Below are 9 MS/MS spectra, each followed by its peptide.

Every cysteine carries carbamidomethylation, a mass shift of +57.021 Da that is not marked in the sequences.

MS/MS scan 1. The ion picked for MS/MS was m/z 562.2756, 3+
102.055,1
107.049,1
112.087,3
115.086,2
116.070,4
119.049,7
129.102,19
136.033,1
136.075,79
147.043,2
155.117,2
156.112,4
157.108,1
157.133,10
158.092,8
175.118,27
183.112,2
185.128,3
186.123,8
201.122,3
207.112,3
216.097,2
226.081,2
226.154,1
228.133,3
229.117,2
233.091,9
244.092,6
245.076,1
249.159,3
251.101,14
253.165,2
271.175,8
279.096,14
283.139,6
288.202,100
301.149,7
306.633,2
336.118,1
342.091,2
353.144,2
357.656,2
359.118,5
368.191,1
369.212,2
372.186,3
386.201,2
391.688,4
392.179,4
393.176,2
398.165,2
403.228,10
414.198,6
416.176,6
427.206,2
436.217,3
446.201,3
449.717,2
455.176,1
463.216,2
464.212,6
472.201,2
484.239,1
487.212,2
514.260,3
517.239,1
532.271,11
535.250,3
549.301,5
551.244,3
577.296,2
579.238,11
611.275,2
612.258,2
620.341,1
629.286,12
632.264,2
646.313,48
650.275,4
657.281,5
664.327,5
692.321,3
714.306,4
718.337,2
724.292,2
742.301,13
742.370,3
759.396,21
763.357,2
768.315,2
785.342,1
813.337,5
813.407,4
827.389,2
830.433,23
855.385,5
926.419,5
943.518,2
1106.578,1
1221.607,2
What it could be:
  YDGKDYIALNEDLR: 85%
  YDGKDYLALNEDLR: 15%
Matched peaks (first sequence): 288.202 y2; 136.075 Y immonium; 646.313 y5; 175.118 y1; 830.433 y7; 759.396 y6; 251.101 a2; 279.096 b2; 742.301 b6; 629.286 y5-NH3; 579.238 b5; 532.271 y4; 403.228 y3; 157.133 int(IA-CO); 186.123 int(GK); 158.092 y1-NH3; 271.175 y2-NH3; 301.149 int(DGK); 244.092 int(NE); 464.212 b4; 416.176 int(DGKD); 359.118 int(NED); 926.419 b8; 855.385 b7; 392.179 int(DYI); 813.407 y7-NH3; 714.306 a6; 185.128 int(IA); 742.370 y6-NH3; 228.133 int(LN); 551.244 a5; 514.260 y4-H2O; 436.217 a4; 201.122 int(DL-CO); 446.201 b4-H2O; 112.087 R-NH3 immonium; 724.292 b6-H2O; 943.518 y8; 472.201 int(LNED); 827.389 a7; 1221.607 y10; 226.081 int(NE-H2O); 386.201 y3-NH3; 229.117 int(DL); 463.216 int(DYIA); 216.097 int(NE-CO); 245.076 int(ED); 102.055 E immonium; 336.118 b3; 1106.578 y9; 157.108 y1-H2O

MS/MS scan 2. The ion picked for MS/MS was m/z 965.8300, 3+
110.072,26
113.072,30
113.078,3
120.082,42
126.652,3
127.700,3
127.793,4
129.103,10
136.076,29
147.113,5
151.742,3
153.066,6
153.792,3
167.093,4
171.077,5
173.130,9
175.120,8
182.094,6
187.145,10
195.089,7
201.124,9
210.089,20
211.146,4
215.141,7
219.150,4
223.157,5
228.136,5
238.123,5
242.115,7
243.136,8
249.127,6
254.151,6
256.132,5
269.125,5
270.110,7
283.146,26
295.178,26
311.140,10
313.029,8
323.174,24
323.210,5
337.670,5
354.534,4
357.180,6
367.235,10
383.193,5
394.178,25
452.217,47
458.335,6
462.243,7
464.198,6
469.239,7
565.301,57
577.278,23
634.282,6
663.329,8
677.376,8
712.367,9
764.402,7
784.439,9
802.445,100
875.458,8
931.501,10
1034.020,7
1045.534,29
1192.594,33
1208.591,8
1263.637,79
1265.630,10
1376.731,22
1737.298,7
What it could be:
  [Acetyl]-AGGIELFVGGIGPDGHIAFNEPGSSLVSR: 90%
Matched peaks: 802.445 y8; 1263.637 y12; 565.301 b6-H2O; 452.217 b5-H2O; 120.082 F immonium; 1192.594 y11; 1045.534 y10; 110.072 H immonium; 323.174 b4-H2O; 1376.731 y13; 210.089 b3-H2O; 931.501 y9; 201.124 int(SL); 784.439 y8-H2O; 173.130 int(SL-CO); 712.367 b7-H2O; 243.136 int(IE); 175.120 y1; 242.115 int(PGS); 195.089 int(GH); 1034.020 y21(2+); 215.141 int(IE-CO); 270.110 int(GPD); 357.180 int(GGIE); 153.066 b2-H2O; 228.136 int(GGI); 171.077 b2; 383.193 int(IGPD); 167.093 int(GH-CO)

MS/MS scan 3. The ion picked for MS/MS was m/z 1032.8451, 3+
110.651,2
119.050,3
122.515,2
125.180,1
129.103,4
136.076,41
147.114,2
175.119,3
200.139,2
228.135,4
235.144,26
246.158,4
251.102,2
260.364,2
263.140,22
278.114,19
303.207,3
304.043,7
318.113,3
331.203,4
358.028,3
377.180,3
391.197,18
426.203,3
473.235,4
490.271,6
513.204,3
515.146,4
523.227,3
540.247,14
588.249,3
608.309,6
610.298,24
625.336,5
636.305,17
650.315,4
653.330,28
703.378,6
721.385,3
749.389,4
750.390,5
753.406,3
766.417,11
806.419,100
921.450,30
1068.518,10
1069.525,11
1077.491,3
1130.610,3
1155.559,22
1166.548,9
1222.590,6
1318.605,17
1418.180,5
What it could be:
  YVYNIIGGLDEEGKGAVYSFDPVGSYQR: 90%
Matched peaks: 806.419 y7; 136.076 Y immonium; 921.450 y8; 653.330 b5; 235.144 a2; 610.298 y5; 263.140 b2; 1155.559 y10; 278.114 int(YN); 391.197 int(YNI); 636.305 b5-NH3; 1318.605 y11; 540.247 b4; 1069.525 y9 iso1; 766.417 b6; 1068.518 y9; 1222.590 y23(2+); 490.271 int(VYNI); 625.336 a5; 749.389 b6-NH3; 228.135 int(NI); 426.203 b3; 513.204 int(YSFD); 523.227 b4-NH3; 175.119 y1; 251.102 int(YS); 200.139 int(NI-CO)

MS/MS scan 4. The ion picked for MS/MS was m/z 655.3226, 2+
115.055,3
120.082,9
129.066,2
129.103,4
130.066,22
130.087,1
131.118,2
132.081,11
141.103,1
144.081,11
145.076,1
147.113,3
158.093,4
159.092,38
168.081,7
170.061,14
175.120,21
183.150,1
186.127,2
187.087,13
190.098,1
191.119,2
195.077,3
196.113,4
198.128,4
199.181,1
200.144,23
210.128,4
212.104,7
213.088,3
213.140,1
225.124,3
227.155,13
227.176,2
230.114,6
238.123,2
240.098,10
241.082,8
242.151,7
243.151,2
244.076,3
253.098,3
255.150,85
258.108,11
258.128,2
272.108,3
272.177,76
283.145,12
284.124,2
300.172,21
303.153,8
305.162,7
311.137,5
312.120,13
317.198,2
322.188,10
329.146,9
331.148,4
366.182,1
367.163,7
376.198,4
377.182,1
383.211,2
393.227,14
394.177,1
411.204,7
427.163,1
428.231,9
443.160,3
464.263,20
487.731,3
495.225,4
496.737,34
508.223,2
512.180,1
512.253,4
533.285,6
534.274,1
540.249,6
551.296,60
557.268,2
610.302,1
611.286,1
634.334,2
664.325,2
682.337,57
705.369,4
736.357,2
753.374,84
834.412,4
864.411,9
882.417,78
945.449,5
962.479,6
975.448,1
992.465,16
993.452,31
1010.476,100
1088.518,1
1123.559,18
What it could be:
  WLQEAMSAAFR: 99%
Matched peaks: 1010.476 y9; 753.374 y7; 882.417 y8; 272.177 a2; 551.296 y5; 682.337 y6; 159.092 W immonium; 496.737 y9-H2O(2+); 993.452 y9-NH3; 175.120 y1; 300.172 b2; 464.263 y4; 1123.559 y10; 992.465 y9-H2O; 393.227 y3; 258.108 int(QE); 322.188 y2; 240.098 int(QE-H2O); 864.411 y8-H2O; 329.146 int(QEA); 120.082 F immonium; 428.231 b3; 242.151 int(LQ); 305.162 y2-NH3; 212.104 int(SAA-H2O); 411.204 b3-NH3; 230.114 int(SAA); 540.249 b4-NH3; 533.285 y5-H2O; 311.137 int(QEA-H2O); 158.093 y1-NH3; 376.198 y3-NH3; 557.268 b4; 664.325 y6-H2O; 611.286 b5-NH3; 534.274 y5-NH3; 377.182 int(SAAF); 610.302 b5-H2O

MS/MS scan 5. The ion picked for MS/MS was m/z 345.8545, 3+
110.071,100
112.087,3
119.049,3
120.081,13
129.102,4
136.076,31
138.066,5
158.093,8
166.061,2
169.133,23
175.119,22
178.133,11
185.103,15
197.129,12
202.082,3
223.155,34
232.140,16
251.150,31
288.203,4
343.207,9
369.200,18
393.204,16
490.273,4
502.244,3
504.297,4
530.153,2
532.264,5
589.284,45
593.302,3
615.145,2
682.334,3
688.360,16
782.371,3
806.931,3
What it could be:
  HLPVGYHGR: 99%
Matched peaks: 110.071 H immonium; 589.284 y5; 223.155 a2; 251.150 b2; 136.076 Y immonium; 169.133 int(PV-CO); 175.119 y1; 369.200 y3; 688.360 y6; 393.204 y7(2+); 232.140 y2; 185.103 y3(2+); 197.129 int(PV); 158.093 y1-NH3; 532.264 y4; 504.297 b5; 112.087 R-NH3 immonium

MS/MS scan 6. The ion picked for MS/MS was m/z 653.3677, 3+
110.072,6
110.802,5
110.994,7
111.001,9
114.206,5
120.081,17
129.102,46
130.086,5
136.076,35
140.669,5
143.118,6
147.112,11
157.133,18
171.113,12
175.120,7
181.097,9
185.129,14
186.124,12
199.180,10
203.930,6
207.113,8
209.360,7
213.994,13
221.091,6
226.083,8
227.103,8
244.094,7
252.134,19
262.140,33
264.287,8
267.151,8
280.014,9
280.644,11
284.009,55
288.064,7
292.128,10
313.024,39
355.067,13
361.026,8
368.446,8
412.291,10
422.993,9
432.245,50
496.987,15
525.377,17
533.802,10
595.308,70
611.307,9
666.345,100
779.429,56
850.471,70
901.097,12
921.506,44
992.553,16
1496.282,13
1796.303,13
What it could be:
  [Carbamyl]-LRVINEPTAAALAYGLDK: 90%
Matched peaks: 666.345 y6; 850.471 y8; 595.308 y5; 779.429 y7; 432.245 y4; 129.102 a1; 921.506 y9; 136.076 Y immonium; 262.140 y2; 157.133 int(AL-CO); 185.129 int(AL); 171.113 int(GL); 147.112 y1; 292.128 int(AYG); 226.083 int(NE-H2O); 227.103 int(EP); 244.094 int(NE); 221.091 int(YG); 143.118 int(GL-CO); 130.086 y1-NH3

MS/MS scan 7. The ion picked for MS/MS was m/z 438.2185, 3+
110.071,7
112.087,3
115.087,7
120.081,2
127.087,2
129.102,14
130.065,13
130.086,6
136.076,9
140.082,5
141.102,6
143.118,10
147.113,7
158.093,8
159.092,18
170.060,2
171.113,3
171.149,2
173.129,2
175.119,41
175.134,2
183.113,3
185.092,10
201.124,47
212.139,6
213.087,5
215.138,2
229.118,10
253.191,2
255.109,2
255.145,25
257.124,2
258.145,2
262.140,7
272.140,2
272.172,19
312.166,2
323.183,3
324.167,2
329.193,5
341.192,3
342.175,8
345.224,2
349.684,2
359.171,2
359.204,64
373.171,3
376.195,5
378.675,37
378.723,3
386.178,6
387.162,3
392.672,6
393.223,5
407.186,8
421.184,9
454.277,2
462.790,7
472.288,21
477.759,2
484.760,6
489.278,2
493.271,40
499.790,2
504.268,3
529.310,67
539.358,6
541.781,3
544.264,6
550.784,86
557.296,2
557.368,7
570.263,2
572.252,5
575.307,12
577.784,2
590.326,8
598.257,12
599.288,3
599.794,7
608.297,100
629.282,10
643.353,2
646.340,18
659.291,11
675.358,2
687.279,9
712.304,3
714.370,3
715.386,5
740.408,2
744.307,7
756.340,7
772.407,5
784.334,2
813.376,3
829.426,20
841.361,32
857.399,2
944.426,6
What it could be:
  PDDRGGWGISPR: 99%
Matched peaks: 608.297 y11(2+); 550.784 y10(2+); 529.310 y5; 359.204 y3; 201.124 int(IS); 175.119 y1; 493.271 y9(2+); 841.361 b8; 255.145 y2-NH3; 472.288 y4; 829.426 y8; 272.172 y2; 159.092 W immonium; 598.257 b6; 143.118 int(GI-CO); 185.092 a2; 421.184 b8(2+); 342.175 y3-NH3; 158.093 y1-NH3; 756.340 a7; 392.672 b7(2+); 484.760 y9-NH3(2+); 386.178 int(DRGG); 715.386 y6; 772.407 y7; 213.087 b2; 112.087 R-NH3 immonium; 541.781 y10-H2O(2+); 183.113 int(IS-H2O); 387.162 int(DDR); 341.192 y3-H2O; 599.288 y11-H2O(2+); 171.113 int(GI); 454.277 y4-H2O; 258.145 int(GIS); 784.334 b7; 349.684 y6-NH3(2+); 173.129 int(IS-CO); 570.263 a6

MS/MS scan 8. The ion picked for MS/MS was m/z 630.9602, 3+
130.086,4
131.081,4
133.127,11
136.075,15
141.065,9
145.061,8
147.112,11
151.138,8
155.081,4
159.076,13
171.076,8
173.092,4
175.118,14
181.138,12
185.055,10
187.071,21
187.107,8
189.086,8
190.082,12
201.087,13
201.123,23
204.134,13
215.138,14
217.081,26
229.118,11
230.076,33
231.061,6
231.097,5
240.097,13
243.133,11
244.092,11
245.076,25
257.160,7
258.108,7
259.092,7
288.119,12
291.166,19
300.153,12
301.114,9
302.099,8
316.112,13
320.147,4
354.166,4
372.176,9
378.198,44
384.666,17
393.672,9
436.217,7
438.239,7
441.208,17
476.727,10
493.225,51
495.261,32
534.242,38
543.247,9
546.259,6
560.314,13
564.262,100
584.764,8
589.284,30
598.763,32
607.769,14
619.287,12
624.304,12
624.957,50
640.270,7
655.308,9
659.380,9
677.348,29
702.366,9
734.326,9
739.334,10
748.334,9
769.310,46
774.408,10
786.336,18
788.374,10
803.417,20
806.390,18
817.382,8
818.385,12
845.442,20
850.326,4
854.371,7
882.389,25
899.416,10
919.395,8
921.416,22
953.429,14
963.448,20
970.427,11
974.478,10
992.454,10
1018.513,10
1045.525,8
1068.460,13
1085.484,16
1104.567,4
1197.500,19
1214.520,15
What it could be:
  QQERDELADEIAN[Deamidated]SSGK: 99%
Matched peaks: 564.262 y6; 493.225 y5; 624.957 p-H2O(3+); 769.310 b6-NH3; 378.198 y4; 534.242 b9-H2O(2+); 598.763 b10-H2O(2+); 677.348 y7; 882.389 b7-NH3; 245.076 int(DE); 921.416 y9; 187.071 int(AD); 291.166 y3; 1197.500 b10-NH3; 786.336 b6; 806.390 y8; 441.208 b7-H2O(2+); 384.666 b6-H2O(2+); 1085.484 b9; 1214.520 b10; 215.138 int(EL-CO); 953.429 b8-NH3; 607.769 b10(2+); 1068.460 b9-NH3; 159.076 int(AD-CO); 204.134 y2; 240.097 b2-NH3; 316.112 int(ADE); 300.153 int(LAD); 147.112 y1; 243.133 int(EL); 476.727 b8-H2O(2+); 788.374 y8-H2O; 899.416 b7; 992.454 y10; 393.672 b6(2+); 543.247 b9(2+); 655.308 b11-H2O(2+); 748.334 b13-H2O(2+); 145.061 int(SG); 187.107 y2-NH3; 640.270 b5-NH3; 258.108 int(QE); 130.086 y1-NH3; 320.147 b5-H2O(2+)
Looks chimeric with: TDAEADVASLNR (2+), giving 175.118 y1; 217.081 b2; 288.119 b3; 560.314 y5; 659.380 y6; 774.408 y7; 845.442 y8; 1045.525 y10

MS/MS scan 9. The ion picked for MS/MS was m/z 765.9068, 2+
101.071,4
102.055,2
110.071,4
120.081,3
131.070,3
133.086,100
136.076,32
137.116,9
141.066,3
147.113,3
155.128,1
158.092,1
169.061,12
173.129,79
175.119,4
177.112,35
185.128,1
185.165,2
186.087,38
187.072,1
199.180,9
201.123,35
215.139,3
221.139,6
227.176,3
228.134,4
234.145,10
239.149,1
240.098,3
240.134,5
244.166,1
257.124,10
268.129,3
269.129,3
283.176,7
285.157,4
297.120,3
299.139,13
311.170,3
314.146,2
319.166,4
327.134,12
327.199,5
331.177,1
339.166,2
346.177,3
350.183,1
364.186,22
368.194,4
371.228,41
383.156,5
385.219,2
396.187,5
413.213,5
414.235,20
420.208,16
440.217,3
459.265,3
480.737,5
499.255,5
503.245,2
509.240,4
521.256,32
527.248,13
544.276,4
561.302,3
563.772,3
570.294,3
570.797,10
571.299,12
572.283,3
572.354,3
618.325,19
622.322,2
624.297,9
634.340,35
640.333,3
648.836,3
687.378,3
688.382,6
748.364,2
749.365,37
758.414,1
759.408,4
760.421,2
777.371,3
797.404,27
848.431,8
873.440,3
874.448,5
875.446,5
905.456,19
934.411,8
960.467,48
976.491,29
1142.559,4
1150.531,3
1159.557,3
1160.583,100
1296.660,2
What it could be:
  IQ[Deamidated]KSIYYITGESK: 99%
Matched peaks: 1160.583 y10; 960.467 y8; 371.228 b3; 634.340 y6; 136.076 Y immonium; 521.256 y5; 797.404 y7; 364.186 int(SIY); 420.208 y4; 527.248 int(SIYY); 234.145 y2; 480.737 y8(2+); 215.139 a2; 147.113 y1; 640.333 b11-H2O(2+); 346.177 int(SIY-H2O); 440.217 int(IYY); 572.283 y10-NH3(2+); 503.245 y5-H2O; 102.055 E immonium

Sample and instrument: Taxon: Homo sapiens. The peptide ions were fragmented by HCD.